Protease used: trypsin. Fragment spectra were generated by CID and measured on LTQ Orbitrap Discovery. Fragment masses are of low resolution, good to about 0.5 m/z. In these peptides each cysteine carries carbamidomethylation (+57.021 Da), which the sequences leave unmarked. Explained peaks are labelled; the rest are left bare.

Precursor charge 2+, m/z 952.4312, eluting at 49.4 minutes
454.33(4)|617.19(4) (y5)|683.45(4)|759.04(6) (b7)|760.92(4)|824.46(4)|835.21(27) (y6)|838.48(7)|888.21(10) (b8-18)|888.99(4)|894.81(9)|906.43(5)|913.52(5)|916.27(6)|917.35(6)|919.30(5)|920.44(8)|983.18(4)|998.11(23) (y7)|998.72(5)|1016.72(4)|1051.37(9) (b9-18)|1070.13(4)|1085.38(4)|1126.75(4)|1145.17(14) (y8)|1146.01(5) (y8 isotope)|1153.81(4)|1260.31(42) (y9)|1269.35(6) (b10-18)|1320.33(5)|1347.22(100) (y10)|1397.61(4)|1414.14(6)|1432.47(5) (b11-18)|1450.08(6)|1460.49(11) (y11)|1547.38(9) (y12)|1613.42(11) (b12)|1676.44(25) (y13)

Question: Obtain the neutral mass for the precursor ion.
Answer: Take the m/z, subtract 1.00728, multiply what remains by 2, and you get 1902.848 Da.

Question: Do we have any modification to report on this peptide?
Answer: Yes, it bears dioxidation on W10.

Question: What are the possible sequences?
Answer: VQESISDFYW[Dioxidation]YYSGK [0.90]

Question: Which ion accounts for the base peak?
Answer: m/z 1347.22 is identified as y10, representing the last 10 residues (SDFYWYYSGK), charge 1+.

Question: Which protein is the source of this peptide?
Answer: Ryanodine receptor 2 (Ryr2, E9Q401), residues 3880 to 3894.

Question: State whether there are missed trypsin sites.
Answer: No, none.

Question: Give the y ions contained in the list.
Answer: y5, y6, y7, y8, y9, y10, y11, y12 and y13.